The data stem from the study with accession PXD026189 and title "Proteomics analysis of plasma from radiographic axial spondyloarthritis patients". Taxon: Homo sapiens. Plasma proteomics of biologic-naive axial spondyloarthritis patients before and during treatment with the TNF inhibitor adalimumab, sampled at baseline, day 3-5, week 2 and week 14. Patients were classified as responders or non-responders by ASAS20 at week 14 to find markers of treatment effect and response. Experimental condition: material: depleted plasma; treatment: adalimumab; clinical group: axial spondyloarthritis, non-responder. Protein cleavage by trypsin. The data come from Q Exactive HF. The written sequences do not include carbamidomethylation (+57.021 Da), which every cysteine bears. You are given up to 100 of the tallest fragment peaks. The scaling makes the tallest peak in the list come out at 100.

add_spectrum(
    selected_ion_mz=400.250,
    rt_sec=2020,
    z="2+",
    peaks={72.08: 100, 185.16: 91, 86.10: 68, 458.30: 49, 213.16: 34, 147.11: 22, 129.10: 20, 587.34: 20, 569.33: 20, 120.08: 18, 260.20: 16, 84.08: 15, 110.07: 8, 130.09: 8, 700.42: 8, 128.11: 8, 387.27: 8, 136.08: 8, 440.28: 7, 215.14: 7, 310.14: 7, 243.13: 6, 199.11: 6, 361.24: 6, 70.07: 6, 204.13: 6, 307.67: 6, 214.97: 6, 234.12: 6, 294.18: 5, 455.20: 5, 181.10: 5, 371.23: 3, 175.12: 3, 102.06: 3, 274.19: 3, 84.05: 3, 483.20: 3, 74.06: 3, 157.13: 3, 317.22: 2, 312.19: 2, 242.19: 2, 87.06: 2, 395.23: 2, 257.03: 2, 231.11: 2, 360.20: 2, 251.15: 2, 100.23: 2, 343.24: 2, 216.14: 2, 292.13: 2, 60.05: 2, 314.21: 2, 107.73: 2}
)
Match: VLEPTLK
ID confidence: 0.99
Lower-ranked matches: none close
Mods: none
Theoretical neutral mass: 798.4851 Da
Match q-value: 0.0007
Protein's organism: Homo sapiens
Stretches of unproven order: none
Annotated peaks: 70.07 -> immonium P; 72.08 -> immonium V; 74.06 -> immonium T; 84.05 -> immonium E-H2O; 84.08 -> immonium K-NH3; 86.10 -> immonium L/I; 102.06 -> immonium E; 129.10 -> y(1)-H2O; 130.09 -> y(1)-NH3; 147.11 -> y(1); 181.10 -> internal-PT-H2O; 185.16 -> a(2); 199.11 -> internal-PT; 213.16 -> b(2); 215.14 -> internal-TL; 242.19 -> y(2)-H2O; 243.13 -> internal-LE; 260.20 -> y(2); 294.18 -> internal-PTL-H2O; 312.19 -> internal-PTL; 314.21 -> a(3); 343.24 -> y(3)-H2O; 361.24 -> y(3); 440.28 -> y(4)-H2O; 458.30 -> y(4); 569.33 -> y(5)-H2O; 587.34 -> y(5); 700.42 -> y(6)